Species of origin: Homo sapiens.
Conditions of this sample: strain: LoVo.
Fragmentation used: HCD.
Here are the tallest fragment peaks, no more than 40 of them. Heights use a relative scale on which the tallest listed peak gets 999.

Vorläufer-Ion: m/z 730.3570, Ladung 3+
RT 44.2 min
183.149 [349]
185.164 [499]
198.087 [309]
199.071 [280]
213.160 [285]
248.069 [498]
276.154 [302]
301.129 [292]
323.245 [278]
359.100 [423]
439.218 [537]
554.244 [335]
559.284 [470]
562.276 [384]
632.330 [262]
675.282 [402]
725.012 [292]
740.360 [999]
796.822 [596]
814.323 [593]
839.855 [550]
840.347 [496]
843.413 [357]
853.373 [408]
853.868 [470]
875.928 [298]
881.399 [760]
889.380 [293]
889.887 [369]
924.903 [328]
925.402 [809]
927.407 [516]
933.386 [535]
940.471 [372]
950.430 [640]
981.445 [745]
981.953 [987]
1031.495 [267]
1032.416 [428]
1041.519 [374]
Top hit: KVLAVNQENEHLMEDYEK [0.99]
Modified residues: none
Elemental formula: C94H149N25O33S
Theoretical neutral mass: 2188.0470 Da
Error: +1.0 ppm
Explained intensity: 33%
Backbone bonds with an ion: 9 of 17
Species: Homo sapiens
Order not shown by the fragments: K1-V2, N6-H11, M13-E14, E17-K18
Labelled peaks:
183.149 [349] unassigned
185.164 [499] unassigned
198.087 [309] unassigned
199.071 [280] unassigned
213.160 [285] unassigned
248.069 [498] unassigned
276.154 [302] y2+
301.129 [292] unassigned
323.245 [278] b3-H2O+
359.100 [423] unassigned
439.218 [537] y3+
554.244 [335] y4+
559.284 [470] unassigned
562.276 [384] unassigned
632.330 [262] unassigned
675.282 [402] unassigned
725.012 [292] unassigned
740.360 [999] unassigned
796.822 [596] unassigned
814.323 [593] y6+
839.855 [550] y13++
840.347 [496] unassigned
843.413 [357] unassigned
853.373 [408] unassigned
853.868 [470] unassigned
875.928 [298] b15++
881.399 [760] unassigned
889.380 [293] y14++
889.887 [369] y14++ 13C
924.903 [328] y15++
925.402 [809] unassigned
927.407 [516] y7+
933.386 [535] unassigned
940.471 [372] unassigned
950.430 [640] unassigned
981.445 [745] y16++
981.953 [987] y16++ 13C
1031.495 [267] unassigned
1032.416 [428] unassigned
1041.519 [374] unassigned